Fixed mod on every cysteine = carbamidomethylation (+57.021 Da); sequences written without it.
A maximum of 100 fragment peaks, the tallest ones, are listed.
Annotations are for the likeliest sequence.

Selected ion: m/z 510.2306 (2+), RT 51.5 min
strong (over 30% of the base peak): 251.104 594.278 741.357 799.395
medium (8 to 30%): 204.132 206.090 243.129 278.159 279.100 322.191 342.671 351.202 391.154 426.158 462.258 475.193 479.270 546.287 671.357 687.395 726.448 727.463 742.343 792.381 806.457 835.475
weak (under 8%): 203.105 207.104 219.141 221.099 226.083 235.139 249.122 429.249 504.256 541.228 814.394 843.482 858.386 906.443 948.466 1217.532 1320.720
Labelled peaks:
y2	204.132
a2	251.104
b2	279.100
y3	351.202
b3	426.158
y4	479.270
y5	594.278
y6	741.357
Sequence: DYFDQFGK (very strong)
Modifications: none | Chemical formula: C48H62N10O15 | Mass error: +6.9 ppm | Intensity explained: 43%

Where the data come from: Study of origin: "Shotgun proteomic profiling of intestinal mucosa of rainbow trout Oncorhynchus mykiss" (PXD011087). Source species: Oncorhynchus mykiss. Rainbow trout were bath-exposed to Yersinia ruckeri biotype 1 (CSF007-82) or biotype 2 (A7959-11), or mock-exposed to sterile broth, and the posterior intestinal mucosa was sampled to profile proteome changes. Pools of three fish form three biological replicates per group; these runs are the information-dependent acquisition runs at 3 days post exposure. Experimental condition: material: posterior intestinal mucosa; treatment: Yersinia ruckeri biotype 1 (CSF007-82) bath exposure; time: 3 days post exposure; extract: FASP tryptic digest. The proteins were cleaved with trypsin. For these measurements the instrument was TripleTOF 5600.